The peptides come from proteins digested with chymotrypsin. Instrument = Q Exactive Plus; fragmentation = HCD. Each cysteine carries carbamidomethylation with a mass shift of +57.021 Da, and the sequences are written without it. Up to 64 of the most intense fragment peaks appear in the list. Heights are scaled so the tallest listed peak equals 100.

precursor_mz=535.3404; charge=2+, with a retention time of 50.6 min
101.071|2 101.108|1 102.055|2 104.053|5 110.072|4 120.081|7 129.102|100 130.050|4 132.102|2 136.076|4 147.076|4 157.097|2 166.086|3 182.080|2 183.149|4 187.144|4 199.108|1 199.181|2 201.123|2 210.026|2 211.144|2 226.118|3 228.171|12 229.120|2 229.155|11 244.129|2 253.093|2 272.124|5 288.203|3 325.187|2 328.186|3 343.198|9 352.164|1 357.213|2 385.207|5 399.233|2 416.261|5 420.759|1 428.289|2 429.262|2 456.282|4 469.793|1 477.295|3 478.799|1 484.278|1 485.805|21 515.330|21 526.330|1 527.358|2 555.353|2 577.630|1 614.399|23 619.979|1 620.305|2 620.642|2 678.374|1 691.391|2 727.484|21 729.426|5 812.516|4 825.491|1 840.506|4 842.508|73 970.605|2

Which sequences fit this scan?
1. VKDLVVQRL, probability 99%

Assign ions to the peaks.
[(132.10, "y1"), (288.20, "y2"), (416.26, "y3"), (515.33, "y4"), (614.40, "y5"), (727.48, "y6"), (842.51, "y7"), (970.61, "y8"), (485.81, "y8^2"), (228.17, "b2"), (343.20, "b3"), (456.28, "b4"), (555.35, "b5"), (469.79, "b8^2"), (399.23, "y3-17"), (477.30, "y8-17^2"), (211.14, "b2-17"), (325.19, "b3-18"), (428.29, "a4"), (527.36, "a5"), (526.33, "parent-18^2"), (201.12, "int(DL-28)"), (229.12, "int(DL)"), (244.13, "int(KD)"), (328.19, "int(DLV)"), (357.21, "int(KDL)"), (101.07, "immonium Q"), (101.11, "immonium K")]

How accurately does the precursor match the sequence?
The m/z calculates to 535.3400, so the error is +0.7 ppm.